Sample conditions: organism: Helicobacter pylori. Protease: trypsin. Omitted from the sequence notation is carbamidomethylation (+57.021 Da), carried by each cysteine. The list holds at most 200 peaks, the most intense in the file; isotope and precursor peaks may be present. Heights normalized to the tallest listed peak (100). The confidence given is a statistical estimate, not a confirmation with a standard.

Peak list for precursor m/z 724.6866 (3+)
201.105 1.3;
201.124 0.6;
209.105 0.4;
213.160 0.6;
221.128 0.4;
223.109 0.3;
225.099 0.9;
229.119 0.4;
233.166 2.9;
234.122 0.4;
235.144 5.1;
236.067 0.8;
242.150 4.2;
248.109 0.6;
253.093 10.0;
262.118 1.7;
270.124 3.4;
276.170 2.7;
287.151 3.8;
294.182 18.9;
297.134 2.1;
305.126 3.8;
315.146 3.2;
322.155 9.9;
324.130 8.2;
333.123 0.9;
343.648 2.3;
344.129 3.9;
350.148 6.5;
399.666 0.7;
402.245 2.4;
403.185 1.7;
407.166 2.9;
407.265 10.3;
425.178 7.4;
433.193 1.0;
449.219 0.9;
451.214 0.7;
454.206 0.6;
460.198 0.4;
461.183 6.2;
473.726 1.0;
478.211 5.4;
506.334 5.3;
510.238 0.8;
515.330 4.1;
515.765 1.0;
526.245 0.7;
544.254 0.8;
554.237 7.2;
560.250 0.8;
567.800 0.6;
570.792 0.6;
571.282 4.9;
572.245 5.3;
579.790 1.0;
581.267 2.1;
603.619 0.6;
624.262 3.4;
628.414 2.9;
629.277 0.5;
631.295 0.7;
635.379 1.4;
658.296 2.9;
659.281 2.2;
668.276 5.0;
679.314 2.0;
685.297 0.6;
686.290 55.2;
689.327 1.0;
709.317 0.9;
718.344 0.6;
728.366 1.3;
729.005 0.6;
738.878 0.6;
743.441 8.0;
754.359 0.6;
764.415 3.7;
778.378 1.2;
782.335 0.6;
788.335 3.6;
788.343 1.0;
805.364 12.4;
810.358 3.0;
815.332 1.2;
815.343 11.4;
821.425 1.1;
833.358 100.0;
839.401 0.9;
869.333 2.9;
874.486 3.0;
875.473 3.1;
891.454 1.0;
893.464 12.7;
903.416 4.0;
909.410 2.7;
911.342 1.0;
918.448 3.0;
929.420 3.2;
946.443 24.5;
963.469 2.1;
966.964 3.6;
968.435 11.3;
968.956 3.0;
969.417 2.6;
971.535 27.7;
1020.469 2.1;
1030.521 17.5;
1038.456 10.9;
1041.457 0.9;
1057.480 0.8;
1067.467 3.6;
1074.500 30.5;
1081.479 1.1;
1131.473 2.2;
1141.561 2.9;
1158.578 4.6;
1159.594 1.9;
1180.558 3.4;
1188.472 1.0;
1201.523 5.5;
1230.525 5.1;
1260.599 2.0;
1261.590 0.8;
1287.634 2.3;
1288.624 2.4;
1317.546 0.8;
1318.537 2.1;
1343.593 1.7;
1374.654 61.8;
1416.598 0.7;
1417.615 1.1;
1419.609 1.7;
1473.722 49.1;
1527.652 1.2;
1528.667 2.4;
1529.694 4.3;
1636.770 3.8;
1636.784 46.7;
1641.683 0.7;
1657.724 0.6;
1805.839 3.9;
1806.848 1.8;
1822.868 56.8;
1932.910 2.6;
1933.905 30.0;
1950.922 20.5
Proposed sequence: EN[+0.9840]HLEWVEYPMDILLNR (prob. 0.45); alternatively EN[+0.9840]HLEWVEYPMDILINR (prob. 0.45)
Mass alone cannot separate the I and L versions.
Peak labels for the first candidate: 402.25 is y3 | 515.33 is y4 | 628.41 is y5 | 743.44 is y6 | 874.49 is y7 | 971.54 is y8 | 567.80 is y9^2+ | 624.26 is b5 | 909.41 is b7 | 1038.46 is b8 | 1201.52 is b9 | 1657.72 is b13